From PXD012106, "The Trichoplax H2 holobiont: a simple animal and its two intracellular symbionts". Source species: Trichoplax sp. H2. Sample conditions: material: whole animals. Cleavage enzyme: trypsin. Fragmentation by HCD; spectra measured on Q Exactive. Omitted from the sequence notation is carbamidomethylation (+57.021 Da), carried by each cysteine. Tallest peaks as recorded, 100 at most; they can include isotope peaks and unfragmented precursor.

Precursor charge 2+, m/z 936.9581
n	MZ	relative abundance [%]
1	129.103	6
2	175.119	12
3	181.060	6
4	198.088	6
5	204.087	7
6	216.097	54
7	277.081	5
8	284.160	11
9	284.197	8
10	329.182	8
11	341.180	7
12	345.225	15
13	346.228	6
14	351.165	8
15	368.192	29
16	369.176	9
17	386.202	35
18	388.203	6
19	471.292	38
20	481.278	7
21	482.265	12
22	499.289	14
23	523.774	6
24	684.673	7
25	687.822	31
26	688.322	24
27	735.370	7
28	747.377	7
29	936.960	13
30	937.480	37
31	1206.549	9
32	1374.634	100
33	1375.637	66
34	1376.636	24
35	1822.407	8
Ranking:
  SQLGLPASENECIEGIR - 0.99
Share of listed intensity explained: 81%
Bonds covered: 8 of 16
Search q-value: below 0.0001
Protein match: Uncharacterized protein (TRIADDRAFT_56074, B3RTX0)
Peak identities: y1 175.119 | b2-H2O 198.088 | b2 216.097 | int. LGL 284.197 | b3 329.182 | y3 345.225 | y3 M+1 346.228 | b4-H2O 368.192 | b4-NH3 369.176 | b4 386.202 | a5 471.292 | b5-H2O 481.278 | b5-NH3 482.265 | b5 499.289 | y12²⁺ 687.822 | y12²⁺ M+1 688.322 | y6 747.377 | precursor²⁺ 936.960 | y10 1206.549 | y12 1374.634 | y12 M+1 1375.637 | y12 M+2 1376.636